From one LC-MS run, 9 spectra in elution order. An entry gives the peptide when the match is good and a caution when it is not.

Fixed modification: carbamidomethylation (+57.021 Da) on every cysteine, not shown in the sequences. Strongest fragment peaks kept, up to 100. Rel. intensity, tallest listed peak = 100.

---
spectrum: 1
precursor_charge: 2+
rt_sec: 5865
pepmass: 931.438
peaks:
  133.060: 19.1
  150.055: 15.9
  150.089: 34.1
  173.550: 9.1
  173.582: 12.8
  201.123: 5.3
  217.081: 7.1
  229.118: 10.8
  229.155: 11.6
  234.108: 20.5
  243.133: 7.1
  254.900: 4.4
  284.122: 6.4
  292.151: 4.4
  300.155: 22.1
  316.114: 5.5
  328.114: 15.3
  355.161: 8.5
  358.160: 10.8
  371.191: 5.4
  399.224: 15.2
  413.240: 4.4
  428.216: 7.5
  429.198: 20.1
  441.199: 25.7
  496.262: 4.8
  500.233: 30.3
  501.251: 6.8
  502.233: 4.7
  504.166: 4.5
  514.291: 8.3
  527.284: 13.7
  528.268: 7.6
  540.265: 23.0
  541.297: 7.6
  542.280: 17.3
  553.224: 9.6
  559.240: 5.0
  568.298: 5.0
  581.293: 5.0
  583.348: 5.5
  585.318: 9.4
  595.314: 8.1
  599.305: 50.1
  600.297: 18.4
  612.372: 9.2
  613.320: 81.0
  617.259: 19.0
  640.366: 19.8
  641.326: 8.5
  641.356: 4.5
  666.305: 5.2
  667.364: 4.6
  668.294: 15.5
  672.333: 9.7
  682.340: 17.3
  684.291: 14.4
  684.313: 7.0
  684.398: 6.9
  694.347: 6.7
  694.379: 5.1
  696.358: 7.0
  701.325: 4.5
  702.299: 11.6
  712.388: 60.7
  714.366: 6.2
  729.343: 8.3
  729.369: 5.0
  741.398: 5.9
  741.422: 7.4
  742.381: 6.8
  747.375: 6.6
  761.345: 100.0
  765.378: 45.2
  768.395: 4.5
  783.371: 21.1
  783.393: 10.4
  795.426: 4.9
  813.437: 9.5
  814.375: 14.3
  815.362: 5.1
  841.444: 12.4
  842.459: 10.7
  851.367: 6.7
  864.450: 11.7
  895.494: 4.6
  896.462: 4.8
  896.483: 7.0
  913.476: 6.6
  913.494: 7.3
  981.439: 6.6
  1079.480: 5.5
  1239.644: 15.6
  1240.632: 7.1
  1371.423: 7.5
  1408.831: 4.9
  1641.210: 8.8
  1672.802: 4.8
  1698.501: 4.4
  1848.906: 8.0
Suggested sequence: AATPDDLVVEGGVDTTSTN
How sure: very likely, 90%
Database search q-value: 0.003; Termini: one end was not made by the enzyme
Marked peaks: 133.06 y1+, 217.08 y2-NH3+, 234.11 y2+, 553.22 b6-H2O+, 666.31 b7-H2O+, 684.31 b7+, 765.38 b8-H2O+, 783.39 b8+, 851.37 y9+, 864.45 b9-H2O+, 1079.48 y11+

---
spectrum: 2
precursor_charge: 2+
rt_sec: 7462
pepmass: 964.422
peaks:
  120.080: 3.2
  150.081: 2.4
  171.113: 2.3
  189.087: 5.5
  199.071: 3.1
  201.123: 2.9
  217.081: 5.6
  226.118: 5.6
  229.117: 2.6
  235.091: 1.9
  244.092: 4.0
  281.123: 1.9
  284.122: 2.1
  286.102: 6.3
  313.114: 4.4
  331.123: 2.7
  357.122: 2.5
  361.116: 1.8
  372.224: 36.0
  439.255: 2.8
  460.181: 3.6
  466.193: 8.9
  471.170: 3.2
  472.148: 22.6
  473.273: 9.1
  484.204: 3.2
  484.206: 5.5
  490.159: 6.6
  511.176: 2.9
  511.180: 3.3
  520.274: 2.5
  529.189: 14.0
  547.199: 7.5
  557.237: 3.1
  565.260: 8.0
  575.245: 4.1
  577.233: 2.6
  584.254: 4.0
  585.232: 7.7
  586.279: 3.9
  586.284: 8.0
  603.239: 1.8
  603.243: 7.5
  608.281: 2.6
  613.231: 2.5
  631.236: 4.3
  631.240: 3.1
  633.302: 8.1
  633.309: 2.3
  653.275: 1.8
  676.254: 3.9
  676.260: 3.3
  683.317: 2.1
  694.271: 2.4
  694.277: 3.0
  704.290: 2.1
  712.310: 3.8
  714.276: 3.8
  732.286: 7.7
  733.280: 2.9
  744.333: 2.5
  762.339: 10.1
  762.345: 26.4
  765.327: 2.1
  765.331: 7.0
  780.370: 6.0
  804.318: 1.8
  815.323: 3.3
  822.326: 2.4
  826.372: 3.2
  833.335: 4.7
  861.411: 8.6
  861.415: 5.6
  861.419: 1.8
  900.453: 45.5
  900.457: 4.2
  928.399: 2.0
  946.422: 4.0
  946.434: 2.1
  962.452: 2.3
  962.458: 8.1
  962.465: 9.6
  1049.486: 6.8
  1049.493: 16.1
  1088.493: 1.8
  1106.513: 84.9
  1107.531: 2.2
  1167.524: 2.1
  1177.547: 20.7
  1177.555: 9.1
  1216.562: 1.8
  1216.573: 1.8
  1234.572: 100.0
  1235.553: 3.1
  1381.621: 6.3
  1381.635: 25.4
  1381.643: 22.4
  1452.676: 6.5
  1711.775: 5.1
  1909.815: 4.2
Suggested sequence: DTSN[Deamidated]GAFGAGSTVECTPQK
How sure: near certain, 98%
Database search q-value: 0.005; Protein: Peptidase (APY09_08405, A0A0V8RQV0); Taxon: Schaalia odontolytica
Marked peaks: 120.08 immonium F, 189.09 a2+, 199.07 b2-H2O+, 201.12 internal TV, 217.08 b2+, 226.12 internal PQ, 229.12 internal VE, 244.09 internal N[Deamidated]GA, 286.10 b3-H2O+, 331.12 internal SN[Deamidated]GA, 372.22 y3+, 473.27 y4+, 529.19 b6-H2O+, 547.20 b6+, 633.30 y5+, 676.26 b7-H2O+, 694.27 b7+, 733.28 b8-H2O+, 744.33 y6-H2O+, 762.35 y6+, 804.32 b9-H2O+, 822.33 b9+, 861.42 y7+, 962.46 y8+, 1049.49 y9+, 1088.49 y10-H2O+, 1106.51 y10+, 1177.56 y11+, 1216.56 y12-H2O+, 1234.57 y12+, 1381.64 y13+, 1452.68 y14+, 1711.78 y17+

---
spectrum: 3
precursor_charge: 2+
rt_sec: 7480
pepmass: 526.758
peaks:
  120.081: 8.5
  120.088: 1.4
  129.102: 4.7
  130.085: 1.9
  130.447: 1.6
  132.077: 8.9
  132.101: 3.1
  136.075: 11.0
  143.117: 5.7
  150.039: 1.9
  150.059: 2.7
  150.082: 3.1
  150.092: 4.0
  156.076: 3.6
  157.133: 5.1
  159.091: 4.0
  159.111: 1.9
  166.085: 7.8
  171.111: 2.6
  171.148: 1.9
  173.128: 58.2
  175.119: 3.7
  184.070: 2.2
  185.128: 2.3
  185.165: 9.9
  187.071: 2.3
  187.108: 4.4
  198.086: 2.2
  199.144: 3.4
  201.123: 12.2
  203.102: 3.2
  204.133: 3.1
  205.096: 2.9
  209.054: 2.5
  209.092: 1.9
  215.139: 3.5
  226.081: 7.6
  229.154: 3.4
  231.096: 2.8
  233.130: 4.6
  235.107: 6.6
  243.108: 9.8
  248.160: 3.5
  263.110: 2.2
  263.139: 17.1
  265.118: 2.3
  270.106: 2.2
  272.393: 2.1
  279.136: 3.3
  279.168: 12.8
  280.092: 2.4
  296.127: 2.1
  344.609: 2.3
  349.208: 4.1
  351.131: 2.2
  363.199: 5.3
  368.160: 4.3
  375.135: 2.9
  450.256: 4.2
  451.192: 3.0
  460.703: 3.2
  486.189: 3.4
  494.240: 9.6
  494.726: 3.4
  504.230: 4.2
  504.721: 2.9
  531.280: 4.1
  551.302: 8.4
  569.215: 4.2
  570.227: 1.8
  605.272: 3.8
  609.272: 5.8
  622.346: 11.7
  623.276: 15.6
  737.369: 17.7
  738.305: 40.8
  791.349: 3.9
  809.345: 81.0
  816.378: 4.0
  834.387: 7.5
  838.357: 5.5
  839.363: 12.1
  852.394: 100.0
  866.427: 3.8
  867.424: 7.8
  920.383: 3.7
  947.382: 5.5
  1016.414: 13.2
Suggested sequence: SLDDATTTTK
How sure: near certain, 99%
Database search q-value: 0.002; Termini: one end was not made by the enzyme
Marked peaks: 129.10 y1-H2O+, 130.09 y1-NH3+, 173.13 a2+, 201.12 b2+, 248.16 y2+, 349.21 y3+, 450.26 y4+, 551.30 y5+, 622.35 y6+, 737.37 y7+, 834.39 y8-H2O+, 852.39 y8+

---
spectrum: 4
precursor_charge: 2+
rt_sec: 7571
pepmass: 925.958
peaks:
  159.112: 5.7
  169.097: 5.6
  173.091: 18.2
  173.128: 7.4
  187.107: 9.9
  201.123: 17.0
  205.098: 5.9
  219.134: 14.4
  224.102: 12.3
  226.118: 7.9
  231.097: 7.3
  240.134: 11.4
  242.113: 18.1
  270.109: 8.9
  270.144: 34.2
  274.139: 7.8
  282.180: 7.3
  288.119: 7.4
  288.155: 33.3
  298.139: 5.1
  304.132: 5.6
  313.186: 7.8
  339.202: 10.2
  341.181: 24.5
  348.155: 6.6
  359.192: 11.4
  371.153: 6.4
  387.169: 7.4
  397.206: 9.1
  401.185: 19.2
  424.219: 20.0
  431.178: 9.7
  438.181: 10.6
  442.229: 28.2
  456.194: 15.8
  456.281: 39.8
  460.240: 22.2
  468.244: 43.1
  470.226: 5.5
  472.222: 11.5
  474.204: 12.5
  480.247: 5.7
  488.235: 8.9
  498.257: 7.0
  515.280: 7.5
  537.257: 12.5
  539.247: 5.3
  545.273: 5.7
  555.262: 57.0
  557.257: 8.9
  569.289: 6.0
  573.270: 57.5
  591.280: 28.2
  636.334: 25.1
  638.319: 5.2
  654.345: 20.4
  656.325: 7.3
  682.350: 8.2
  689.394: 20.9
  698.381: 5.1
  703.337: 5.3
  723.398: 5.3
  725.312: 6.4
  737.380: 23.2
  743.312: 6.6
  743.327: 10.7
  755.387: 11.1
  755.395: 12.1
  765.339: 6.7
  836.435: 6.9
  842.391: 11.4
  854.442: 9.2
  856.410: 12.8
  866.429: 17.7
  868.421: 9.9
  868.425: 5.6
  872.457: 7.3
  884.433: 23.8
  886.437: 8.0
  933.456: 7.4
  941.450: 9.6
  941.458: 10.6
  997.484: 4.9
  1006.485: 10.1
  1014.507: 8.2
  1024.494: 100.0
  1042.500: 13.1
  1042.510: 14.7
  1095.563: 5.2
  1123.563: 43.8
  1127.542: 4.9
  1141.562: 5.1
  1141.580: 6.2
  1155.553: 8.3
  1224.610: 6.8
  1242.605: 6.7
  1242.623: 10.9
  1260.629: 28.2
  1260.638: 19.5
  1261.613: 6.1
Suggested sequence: ATSVTMPALGESVTEGTVT
How sure: very likely, 90%
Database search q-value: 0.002; Termini: one end was not made by the enzyme
Marked peaks: 173.09 b2+, 201.12 y2-H2O+, 219.13 y2+, 242.11 b3-H2O+, 270.11 internal TEG-H2O, 270.14 internal TSV-H2O, 282.18 internal PAL, 288.12 internal TEG, 288.16 internal TSV, 339.20 internal PALG, 341.18 b4-H2O+, 359.19 b4+, 401.19 internal TMPA, 442.23 b5-H2O+, 460.24 b5+, 468.24 internal PALGE, 488.24 y5-H2O+, 573.27 b6-H2O+, 591.28 b6+, 854.44 b9-H2O+, 872.46 b9+, 1127.54 b12-H2O+, 1242.62 y13-H2O+, 1260.63 y13+

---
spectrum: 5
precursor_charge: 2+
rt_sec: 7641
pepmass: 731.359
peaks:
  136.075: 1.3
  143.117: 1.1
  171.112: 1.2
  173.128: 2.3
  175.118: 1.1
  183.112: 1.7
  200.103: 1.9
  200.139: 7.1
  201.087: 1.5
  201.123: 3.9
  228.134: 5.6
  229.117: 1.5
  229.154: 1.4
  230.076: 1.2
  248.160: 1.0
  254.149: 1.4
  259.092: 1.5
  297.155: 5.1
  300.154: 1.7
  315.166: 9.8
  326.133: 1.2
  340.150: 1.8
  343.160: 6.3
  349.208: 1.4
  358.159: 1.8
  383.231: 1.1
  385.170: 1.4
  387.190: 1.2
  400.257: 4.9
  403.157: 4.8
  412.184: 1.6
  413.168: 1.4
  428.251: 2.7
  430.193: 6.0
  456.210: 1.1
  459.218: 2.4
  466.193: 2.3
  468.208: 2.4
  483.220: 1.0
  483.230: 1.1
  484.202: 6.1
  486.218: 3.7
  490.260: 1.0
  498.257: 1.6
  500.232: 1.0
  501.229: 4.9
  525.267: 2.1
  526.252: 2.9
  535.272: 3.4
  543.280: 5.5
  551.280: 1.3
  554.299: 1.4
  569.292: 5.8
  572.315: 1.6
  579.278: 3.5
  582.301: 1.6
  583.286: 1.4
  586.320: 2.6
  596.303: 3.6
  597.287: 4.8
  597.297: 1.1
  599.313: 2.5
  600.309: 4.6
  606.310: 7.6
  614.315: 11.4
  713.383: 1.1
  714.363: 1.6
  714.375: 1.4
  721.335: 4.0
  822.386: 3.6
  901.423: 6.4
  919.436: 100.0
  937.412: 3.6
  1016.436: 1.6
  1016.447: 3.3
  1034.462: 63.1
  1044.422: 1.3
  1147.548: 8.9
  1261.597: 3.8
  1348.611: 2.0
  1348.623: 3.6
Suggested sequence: ISNIDPTDAGETTK
How sure: near certain, 99%
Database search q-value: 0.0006; Protein: Glucose-6-phosphate isomerase (pgi, A0A857A934); Taxon: Schaalia odontolytica; Termini: one end was not made by the enzyme
Marked peaks: 173.13 a2+, 183.11 b2-H2O+, 200.14 internal NI-CO, 201.12 b2+, 228.13 internal NI, 229.12 internal ID, 248.16 y2+, 297.16 b3-H2O+, 315.17 b3+, 343.16 internal NID, 349.21 y3+, 385.17 internal PTDA, 400.26 a4+, 428.25 b4+, 430.19 internal SNID, 525.27 b5-H2O+, 526.25 b5-NH3+, 535.27 y5+, 543.28 b5+, 606.31 y6+, 721.34 y7+, 822.39 y8+, 901.42 y9-H2O+, 919.44 y9+, 1016.45 y10-H2O+, 1034.46 y10+, 1147.55 y11+, 1261.60 y12+, 1348.62 y13+

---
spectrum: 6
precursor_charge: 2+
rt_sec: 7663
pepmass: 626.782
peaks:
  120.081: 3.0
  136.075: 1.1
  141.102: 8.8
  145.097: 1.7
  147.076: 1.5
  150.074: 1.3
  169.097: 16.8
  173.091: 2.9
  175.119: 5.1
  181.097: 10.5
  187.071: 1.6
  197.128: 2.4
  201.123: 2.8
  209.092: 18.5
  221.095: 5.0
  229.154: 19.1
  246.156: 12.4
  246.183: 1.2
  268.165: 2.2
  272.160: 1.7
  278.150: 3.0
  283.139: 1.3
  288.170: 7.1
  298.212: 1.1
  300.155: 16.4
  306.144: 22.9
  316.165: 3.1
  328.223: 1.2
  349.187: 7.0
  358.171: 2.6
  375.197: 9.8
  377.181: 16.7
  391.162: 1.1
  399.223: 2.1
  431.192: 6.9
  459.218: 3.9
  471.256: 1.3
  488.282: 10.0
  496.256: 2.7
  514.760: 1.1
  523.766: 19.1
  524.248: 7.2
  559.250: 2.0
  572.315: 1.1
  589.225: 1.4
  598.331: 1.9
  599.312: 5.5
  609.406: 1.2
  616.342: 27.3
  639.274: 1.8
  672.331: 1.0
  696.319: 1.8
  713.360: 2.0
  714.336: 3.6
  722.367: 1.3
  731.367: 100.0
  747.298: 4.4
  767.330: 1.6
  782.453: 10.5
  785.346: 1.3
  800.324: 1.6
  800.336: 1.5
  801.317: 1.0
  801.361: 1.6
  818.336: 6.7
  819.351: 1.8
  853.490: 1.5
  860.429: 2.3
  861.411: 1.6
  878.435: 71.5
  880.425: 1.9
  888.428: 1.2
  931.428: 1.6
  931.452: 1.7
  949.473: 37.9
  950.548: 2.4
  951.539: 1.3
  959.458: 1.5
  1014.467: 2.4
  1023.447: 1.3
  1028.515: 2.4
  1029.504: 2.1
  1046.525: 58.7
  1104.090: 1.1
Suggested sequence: TQQMEEALTAM
How sure: likely, 75%
Marked peaks: 221.10 y2+, 358.17 b3+, 747.30 b6+, 800.32 b7-H2O+, 801.32 b7-NH3+, 818.34 b7+, 931.43 b8+, 1023.45 y9+

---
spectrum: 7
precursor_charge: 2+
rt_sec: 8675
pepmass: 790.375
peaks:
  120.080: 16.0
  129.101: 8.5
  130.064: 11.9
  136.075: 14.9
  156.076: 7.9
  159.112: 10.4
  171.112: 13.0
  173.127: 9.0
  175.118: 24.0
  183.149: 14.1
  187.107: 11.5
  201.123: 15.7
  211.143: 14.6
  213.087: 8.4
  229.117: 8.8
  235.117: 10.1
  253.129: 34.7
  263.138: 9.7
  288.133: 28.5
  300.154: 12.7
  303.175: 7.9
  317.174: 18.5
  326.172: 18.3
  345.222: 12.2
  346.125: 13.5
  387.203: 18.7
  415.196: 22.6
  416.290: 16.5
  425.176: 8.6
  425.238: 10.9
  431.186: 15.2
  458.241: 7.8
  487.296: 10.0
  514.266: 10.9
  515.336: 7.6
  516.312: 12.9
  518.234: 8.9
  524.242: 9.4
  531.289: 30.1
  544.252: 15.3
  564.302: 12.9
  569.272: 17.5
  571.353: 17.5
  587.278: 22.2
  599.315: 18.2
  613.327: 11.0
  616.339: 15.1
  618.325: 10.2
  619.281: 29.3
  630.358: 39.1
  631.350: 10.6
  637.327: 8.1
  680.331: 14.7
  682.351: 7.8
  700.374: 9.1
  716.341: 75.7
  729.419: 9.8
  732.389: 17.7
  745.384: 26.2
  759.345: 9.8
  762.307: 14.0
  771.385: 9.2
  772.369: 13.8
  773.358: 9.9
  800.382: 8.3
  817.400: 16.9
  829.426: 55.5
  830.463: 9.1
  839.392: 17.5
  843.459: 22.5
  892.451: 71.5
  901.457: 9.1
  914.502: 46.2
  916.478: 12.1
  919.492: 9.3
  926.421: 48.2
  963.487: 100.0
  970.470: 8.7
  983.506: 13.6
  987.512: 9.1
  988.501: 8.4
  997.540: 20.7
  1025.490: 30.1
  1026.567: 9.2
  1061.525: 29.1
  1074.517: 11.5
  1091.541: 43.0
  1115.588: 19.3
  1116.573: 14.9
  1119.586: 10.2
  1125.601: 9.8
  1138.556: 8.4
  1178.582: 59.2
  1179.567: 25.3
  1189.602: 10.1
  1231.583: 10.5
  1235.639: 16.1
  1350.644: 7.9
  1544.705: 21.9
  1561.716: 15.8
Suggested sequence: TN[Deamidated]GQSQAFEEALGAR
How sure: very likely, 90%
Marked peaks: 120.08 immonium F, 175.12 y1+, 303.18 y3+, 487.30 y5+, 599.32 y6-NH3+, 616.34 y6+, 745.38 y7+, 892.45 y8+, 963.49 y9+, 1074.52 y10-NH3+, 1091.54 y10+, 1178.58 y11+

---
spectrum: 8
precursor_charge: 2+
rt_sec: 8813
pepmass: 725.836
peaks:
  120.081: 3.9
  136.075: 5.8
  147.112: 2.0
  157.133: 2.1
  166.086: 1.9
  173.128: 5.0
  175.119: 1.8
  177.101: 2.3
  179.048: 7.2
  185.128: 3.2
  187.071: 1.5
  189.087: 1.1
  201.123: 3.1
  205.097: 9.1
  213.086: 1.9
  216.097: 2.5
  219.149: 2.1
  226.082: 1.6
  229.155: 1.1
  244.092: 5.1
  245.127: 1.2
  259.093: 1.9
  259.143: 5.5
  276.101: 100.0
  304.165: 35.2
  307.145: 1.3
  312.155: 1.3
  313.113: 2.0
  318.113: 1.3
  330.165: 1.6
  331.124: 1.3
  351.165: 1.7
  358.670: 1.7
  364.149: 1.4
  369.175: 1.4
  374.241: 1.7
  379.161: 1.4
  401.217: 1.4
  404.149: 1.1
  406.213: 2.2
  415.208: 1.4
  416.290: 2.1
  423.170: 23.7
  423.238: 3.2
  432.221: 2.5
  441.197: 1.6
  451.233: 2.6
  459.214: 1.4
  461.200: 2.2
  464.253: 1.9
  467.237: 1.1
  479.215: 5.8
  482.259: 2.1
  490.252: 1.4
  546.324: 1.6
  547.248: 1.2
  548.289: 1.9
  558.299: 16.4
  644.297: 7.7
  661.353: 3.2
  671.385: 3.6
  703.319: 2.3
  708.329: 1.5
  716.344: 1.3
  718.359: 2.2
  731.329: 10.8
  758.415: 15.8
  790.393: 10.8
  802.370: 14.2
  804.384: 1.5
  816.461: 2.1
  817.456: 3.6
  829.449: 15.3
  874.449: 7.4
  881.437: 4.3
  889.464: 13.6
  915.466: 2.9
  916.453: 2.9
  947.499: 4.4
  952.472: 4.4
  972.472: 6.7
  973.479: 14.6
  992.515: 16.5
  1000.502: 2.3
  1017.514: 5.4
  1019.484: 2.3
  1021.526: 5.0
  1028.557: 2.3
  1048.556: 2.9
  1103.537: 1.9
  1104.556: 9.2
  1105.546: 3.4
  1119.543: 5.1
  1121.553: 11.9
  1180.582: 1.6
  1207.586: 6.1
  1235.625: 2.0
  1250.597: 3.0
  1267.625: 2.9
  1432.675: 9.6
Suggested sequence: NESFGLASPDEAGR via the M+1 peak
How sure: very likely, 90%
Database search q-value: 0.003; Protein: UDP-N-acetylglucosamine diphosphorylase (APY09_00865, A0A0V8RY22); Taxon: Schaalia odontolytica
Marked peaks: 120.08 immonium F, 175.12 y1+, 216.10 a2+, 226.08 b2-H2O+, 244.09 b2+, 313.11 b3-H2O+, 331.12 b3+, 432.22 y4+, 547.25 y5+, 644.30 y6+, 731.33 y7+, 802.37 y8+, 972.47 y10+, 973.48 y10+ isotope, 1119.54 y11+

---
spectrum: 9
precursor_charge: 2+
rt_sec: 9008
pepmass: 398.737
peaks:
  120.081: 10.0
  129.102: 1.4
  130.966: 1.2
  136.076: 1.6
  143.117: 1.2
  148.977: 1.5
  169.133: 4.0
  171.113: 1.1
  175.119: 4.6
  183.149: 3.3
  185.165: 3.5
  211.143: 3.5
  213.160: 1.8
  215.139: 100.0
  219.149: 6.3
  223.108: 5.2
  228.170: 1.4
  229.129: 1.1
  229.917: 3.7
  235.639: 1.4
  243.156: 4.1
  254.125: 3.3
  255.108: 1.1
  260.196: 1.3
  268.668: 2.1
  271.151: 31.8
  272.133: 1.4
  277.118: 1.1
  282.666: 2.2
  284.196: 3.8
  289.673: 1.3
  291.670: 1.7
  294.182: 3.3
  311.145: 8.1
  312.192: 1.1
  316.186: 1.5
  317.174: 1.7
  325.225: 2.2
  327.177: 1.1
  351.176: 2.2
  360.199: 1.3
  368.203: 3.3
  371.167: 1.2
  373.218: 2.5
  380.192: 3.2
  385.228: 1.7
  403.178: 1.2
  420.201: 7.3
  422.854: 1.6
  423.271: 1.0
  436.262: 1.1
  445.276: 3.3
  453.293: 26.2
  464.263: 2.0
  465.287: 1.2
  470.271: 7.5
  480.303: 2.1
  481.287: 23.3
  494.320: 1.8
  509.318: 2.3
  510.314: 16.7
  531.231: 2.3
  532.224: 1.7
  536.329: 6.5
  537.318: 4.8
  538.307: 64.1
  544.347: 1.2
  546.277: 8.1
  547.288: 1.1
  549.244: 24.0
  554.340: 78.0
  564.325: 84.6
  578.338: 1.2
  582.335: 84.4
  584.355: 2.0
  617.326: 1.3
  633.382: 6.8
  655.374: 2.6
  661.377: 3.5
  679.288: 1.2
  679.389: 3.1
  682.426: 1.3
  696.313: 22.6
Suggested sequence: none found

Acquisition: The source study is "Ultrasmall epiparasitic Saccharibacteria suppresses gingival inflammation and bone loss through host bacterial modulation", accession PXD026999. Organism: Schaalia odontolytica. Cells grown 24 h in BHI; SDS boiling, freeze-thaw and washes to purify cell walls; mutanolysin release of cell wall proteins; FASP trypsin digestion; C18 cleanup; nanoLC-MS/MS on Orbitrap Fusion. Conditions of this sample: material: cell wall; medium: brain heart infusion (BHI) broth; time: 24 h growth; extract: mutanolysin-released cell wall proteins. The proteins had been digested by trypsin. Tandem mass spectra were obtained on Orbitrap Fusion.